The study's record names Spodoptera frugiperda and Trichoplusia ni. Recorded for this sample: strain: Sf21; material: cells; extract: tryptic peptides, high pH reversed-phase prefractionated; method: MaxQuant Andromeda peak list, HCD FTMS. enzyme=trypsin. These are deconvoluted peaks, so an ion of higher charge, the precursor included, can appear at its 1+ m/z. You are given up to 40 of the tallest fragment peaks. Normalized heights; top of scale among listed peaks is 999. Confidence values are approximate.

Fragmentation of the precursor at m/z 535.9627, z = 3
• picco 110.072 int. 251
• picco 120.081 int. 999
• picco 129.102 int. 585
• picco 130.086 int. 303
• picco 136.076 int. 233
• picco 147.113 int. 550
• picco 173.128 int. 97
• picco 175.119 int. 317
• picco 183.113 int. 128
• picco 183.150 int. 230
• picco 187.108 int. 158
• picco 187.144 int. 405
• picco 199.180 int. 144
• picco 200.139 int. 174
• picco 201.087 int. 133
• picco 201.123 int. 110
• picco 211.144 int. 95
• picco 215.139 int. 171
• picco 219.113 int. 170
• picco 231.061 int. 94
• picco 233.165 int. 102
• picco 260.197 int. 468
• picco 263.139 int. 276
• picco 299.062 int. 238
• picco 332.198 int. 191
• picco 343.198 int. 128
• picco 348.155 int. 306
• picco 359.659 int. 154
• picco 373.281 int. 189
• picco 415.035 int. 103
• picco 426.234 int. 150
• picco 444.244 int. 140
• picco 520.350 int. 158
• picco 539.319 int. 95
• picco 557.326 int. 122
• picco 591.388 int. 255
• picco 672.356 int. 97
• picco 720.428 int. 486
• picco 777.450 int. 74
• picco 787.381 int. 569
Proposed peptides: {"KVDTIDDVEAFLLK": "99%"}
Mods: none; Molecular formula: C73H120N16O24; Calculated mass: 1604.8661 Da; Precursor mass error: +0.1 ppm; Measured neutral mass: 1604.866 Da; Order not fixed by the main ion series: K1-D3
Assignments: [(147.113, "y1+"), (260.197, "y2+"), (373.281, "y3+"), (187.144, "y3++"), (520.350, "y4+"), (591.388, "y5+"), (720.428, "y6+"), (343.198, "b3+"), (444.244, "b4+"), (557.326, "b5+"), (672.356, "b6+"), (787.381, "b7+"), (129.102, "y1-H2O+"), (130.086, "y1-NH3+"), (211.144, "b2-NH3+"), (426.234, "b4-H2O+"), (539.319, "b5-H2O+"), (201.087, "EA internal"), (215.139, "TI internal"), (219.113, "AF internal"), (231.061, "DD internal"), (332.198, "AFL internal"), (348.155, "EAF internal"), (120.081, "immonium F")]